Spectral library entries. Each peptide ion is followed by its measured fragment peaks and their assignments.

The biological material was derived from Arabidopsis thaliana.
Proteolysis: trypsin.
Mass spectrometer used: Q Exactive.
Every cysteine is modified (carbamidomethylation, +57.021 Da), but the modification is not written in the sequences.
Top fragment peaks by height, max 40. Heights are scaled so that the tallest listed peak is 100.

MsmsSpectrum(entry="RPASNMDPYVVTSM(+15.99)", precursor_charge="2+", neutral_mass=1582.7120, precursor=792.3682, mz=[120.082, 129.103, 130.087, 136.076, 147.114, 166.054, 171.078, 175.121, 189.088, 215.142, 235.077, 253.087, 292.098, 336.125, 354.134, 370.248, 371.233, 388.260, 405.180, 435.201, 435.708, 453.205, 516.738, 533.241, 566.270, 646.327, 653.324, 657.320, 755.331, 772.345, 774.365, 795.375, 924.413, 1032.458, 1103.536, 1131.537, 1202.600, 1230.598, 1313.615, 1331.648], height=[19, 23, 9, 15, 11, 69, 10, 12, 17, 9, 9, 67, 8, 10, 27, 5, 8, 9, 13, 22, 11, 9, 5, 13, 5, 9, 9, 5, 5, 100, 11, 10, 9, 47, 23, 47, 28, 37, 5, 13], label=["", "", "", "Imm-Y", "", "y1", "", "", "y2-CH4SO", "", "y2-H2O", "y2", "", "y3-H2O", "y3", "", "", "", "", "b8 2+", "", "y4", "b9 2+", "", "b10 2+", "", "", "b6", "", "b7", "", "", "", "b9", "a10", "b10", "a11", "b11", "", "b12"])
Probability correct: 99%

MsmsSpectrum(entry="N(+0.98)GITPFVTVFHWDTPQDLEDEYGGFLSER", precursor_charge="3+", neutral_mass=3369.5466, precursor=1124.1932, mz=[120.082, 175.120, 215.140, 217.135, 226.120, 245.130, 258.146, 272.161, 286.141, 341.146, 344.199, 369.178, 387.189, 391.196, 427.236, 445.247, 504.281, 708.372, 765.394, 785.875, 786.365, 828.450, 877.900, 928.457, 1014.523, 1057.500, 1129.554, 1147.516, 1172.529, 1230.601, 1301.573, 1414.655, 1492.693, 1529.686, 1570.741, 1754.799, 1855.861, 1856.840, 1970.882, 2156.952], height=[19, 26, 29, 23, 18, 39, 34, 19, 65, 33, 24, 41, 82, 25, 21, 20, 23, 30, 100, 17, 21, 23, 23, 82, 14, 62, 23, 15, 72, 33, 61, 41, 59, 28, 14, 37, 24, 23, 18, 16], label=["Imm-F", "y1", "int IT", "int PF-CO", "int PQ", "int PF", "a3", "int GIT", "b3", "int PQD", "int PFV", "b4-H2O", "b4", "y3", "", "int TPFV", "y4", "y6", "y7", "", "", "", "y15 2+", "y8", "", "y9", "", "y19 2+", "y10", "", "y11", "y12", "y25 2+", "y13", "", "y15", "y16", "", "y17", "y18"])
Probability correct: 85%